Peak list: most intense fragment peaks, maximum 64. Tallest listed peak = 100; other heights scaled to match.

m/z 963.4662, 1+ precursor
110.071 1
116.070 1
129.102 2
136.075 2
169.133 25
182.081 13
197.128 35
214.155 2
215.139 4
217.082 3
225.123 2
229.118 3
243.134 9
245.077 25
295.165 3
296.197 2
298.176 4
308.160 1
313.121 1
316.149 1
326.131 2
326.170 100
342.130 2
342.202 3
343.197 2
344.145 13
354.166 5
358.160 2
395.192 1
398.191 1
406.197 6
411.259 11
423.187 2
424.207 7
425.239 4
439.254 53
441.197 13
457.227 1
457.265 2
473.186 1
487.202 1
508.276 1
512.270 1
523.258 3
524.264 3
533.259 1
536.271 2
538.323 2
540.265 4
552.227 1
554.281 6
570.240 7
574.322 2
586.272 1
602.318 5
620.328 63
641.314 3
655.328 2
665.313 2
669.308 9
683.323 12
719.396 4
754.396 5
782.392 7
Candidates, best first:
- DEVPVELY (0.99)
Molecular formula: C44H66N8O16; Calculated mass: 962.4597 Da; Bond coverage: 6 of 7; Protein match: Inactive histone-lysine N-methyltransferase 2E (KMT2E, Q8IZD2); Species: Homo sapiens; Neutral mass: 962.459 Da
Annotated peaks:
110.071 1 ?
116.070 1 ?
129.102 2 ?
136.075 2 imm(Y)
169.133 25 ?
182.081 13 y1
197.128 35 ?
214.155 2 ?
215.139 4 ?
217.082 3 a2
225.123 2 ?
229.118 3 ?
243.134 9 ?
245.077 25 b2
295.165 3 y2
296.197 2 internal-VPV
298.176 4 ?
308.160 1 internal-EVP-H2O
313.121 1 ?
316.149 1 a3
326.131 2 ?
326.170 100 internal-EVP
342.130 2 ?
342.202 3 internal-VEL
343.197 2 ?
344.145 13 b3
354.166 5 ?
358.160 2 ?
395.192 1 ?
398.191 1 ?
406.197 6 y3-H2O
411.259 11 ?
423.187 2 b4-H2O
424.207 7 y3
425.239 4 internal-EVPV
439.254 53 internal-PVEL
441.197 13 b4
457.227 1 ?
457.265 2 ?
473.186 1 ?
487.202 1 ?
508.276 1 ?
512.270 1 a5
523.258 3 ?
524.264 3 ?
533.259 1 ?
536.271 2 ?
538.323 2 ?
540.265 4 b5
552.227 1 ?
554.281 6 ?
570.240 7 ?
574.322 2 ?
586.272 1 ?
602.318 5 y5-H2O
620.328 63 y5
641.314 3 a6
655.328 2 ?
665.313 2 ?
669.308 9 b6
683.323 12 ?
719.396 4 y6
754.396 5 a7
782.392 7 b7

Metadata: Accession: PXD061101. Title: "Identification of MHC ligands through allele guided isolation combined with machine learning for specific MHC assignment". Species: Homo sapiens. A protease was not used on the sample before the peptides were measured. The peptide ions were fragmented by HCD; the mass spectrometer was Q Exactive.